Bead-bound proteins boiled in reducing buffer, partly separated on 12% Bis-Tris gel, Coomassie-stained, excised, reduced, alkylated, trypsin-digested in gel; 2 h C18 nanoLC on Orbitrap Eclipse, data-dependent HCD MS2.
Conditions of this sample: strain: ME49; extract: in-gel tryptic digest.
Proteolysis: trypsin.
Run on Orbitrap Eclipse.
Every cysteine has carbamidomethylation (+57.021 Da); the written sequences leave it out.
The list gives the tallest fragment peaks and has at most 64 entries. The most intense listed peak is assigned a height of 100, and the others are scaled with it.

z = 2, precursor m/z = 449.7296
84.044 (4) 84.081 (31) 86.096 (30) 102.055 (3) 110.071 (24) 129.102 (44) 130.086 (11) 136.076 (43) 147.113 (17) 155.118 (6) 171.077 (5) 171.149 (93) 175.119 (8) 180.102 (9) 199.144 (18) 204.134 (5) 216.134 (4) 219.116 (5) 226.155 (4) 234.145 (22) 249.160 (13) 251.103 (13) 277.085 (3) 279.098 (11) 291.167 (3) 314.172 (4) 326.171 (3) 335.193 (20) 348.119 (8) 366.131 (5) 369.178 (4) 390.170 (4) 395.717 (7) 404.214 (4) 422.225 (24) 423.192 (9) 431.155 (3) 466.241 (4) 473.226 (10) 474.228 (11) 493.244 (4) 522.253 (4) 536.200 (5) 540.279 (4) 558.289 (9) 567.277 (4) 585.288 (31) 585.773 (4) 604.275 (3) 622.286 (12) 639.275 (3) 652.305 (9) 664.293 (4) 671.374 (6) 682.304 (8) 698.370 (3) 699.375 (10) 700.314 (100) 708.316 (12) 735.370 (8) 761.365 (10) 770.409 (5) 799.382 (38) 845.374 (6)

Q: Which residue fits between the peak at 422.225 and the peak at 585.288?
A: Gap: 163.063 | Match: tyrosine (Y) | Residue mass: 163.063

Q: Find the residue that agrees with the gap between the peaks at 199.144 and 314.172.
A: A gap of 115.028 fits aspartate (D), residue mass 115.027.

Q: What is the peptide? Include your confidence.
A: VVDYSTSK (secure)

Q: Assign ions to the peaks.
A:
imm K-NH3 84.081
y1-H2O 129.102
y1-NH3 130.086
imm Y 136.076
y1 147.113
a2 171.149
b2 199.144
y2-H2O 216.134
y2 234.145
internal YS 251.103
internal DY 279.098
b3 314.172
y3 335.193
internal DYS-H2O 348.119
internal DYS 366.131
y4-H2O 404.214
y4 422.225
y5-H2O 567.277
y5 585.288
y6-H2O 682.304
y6 700.314
y7 799.382

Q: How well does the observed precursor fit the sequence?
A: Calculated m/z: 449.7295; error: +0.3 ppm.

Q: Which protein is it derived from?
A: Eukaryotic translation initiation factor 5A (TGME49_251810, A0A125YIS4), residues 42 to 49.

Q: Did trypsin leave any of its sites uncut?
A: No site was missed.

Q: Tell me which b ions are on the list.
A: b2 and b3.